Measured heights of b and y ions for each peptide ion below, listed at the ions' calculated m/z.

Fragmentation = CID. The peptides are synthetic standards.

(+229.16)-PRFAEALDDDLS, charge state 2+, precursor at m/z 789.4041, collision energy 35
451.258|30 b6²⁺
507.800|20 b7²⁺
565.314|180 b8²⁺
622.827|290 b9²⁺
680.341|1000 b10²⁺
701.430|20 b4
736.883|310 b11²⁺
830.472|30 b5
901.509|30 b6
1014.593|30 b7
1129.620|10 b8
1359.674|20 b10

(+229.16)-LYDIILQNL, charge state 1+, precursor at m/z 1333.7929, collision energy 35
506.318|10 b2
621.345|100 b3
734.429|70 b4
828.483|20 y7
847.513|110 b5
960.597|100 b6
1088.655|170 b7
1202.698|1000 b8

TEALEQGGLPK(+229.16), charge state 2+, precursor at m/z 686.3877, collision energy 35
302.135|30 b3
376.276|110 y1
415.219|30 b4
473.328|1000 y2
479.282|20 y7²⁺
535.824|40 y8²⁺
544.261|90 b5
571.343|90 y9²⁺
586.413|70 y3
635.864|30 y10²⁺
643.434|130 y4
672.320|220 b6
700.456|130 y5
729.341|40 b7
786.363|60 b8
828.514|110 y6
899.447|530 b9
957.557|60 y7
996.500|20 b10
1070.641|20 y8
1141.678|10 y9